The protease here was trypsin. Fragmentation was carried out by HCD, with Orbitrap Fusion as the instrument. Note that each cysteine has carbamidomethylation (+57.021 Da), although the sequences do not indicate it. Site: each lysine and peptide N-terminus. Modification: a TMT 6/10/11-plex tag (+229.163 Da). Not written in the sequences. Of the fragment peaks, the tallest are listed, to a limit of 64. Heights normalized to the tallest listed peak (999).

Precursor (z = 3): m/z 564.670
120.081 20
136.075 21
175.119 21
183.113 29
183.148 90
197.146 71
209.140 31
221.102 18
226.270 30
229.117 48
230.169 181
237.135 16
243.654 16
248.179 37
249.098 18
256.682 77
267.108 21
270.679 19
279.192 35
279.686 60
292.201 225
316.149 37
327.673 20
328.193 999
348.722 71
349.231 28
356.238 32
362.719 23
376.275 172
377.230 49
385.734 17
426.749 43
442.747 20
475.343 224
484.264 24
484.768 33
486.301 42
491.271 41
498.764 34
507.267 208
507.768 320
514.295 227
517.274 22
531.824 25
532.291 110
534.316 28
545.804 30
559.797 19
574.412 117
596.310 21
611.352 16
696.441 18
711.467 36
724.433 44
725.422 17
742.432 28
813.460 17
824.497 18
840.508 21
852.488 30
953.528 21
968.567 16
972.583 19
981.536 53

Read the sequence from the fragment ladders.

The precursor, m/z 564.670 with charge state 3+, has neutral mass 1690.988 Da.

y ladder, read from the C-terminal end, beginning with water plus a proton (19.018):
y1 376.275: +357.257 = K(+229.16)
y2 475.343: +99.068 = V
y3 574.412: +99.069 = V
y4 711.467: +137.055 = H
y5 840.508: +129.041 = E
y6 968.567: +128.059 = Q
Remainder from the last y ion to MH+: 723.43 = an unread stretch

Series: b; read from: N-terminus; start: a proton (1.007):
b2 514.295: +513.288 = a gap that could be F + H, after taking off the terminal +229.16
b3 611.352: +97.057 = P
b4 724.433: +113.081 = L/I
b5 852.488: +128.055 = Q
b6 981.536: +129.048 = E

These steps get as far as <gap 513.288>PLQEHVVK, leaving the gaps open. Leu and Ile weigh the same, so both are written L.

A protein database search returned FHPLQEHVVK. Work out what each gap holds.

513.288 = [+229.1629]-FH (calculated 513.290)
Whole peptide: calculated 1690.992 Da, measured 1690.988.

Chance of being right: 99%
Matched peaks: {"F immonium": 120.081, "cleaved tag": 230.169, "y3-NH3²⁺": 279.192, "y4²⁺": 356.238, "b4²⁺": 362.719, "y1": 376.275, "b5²⁺": 426.749, "y2": 475.343, "a2": 486.301, "b6²⁺": 491.271, "b2": 514.295, "b7²⁺": 559.797, "y3": 574.412, "b3": 611.352, "a4": 696.441, "y4": 711.467, "b4": 724.433, "a5": 824.497, "y5": 840.508, "b5": 852.488, "y6": 968.567, "b6": 981.536}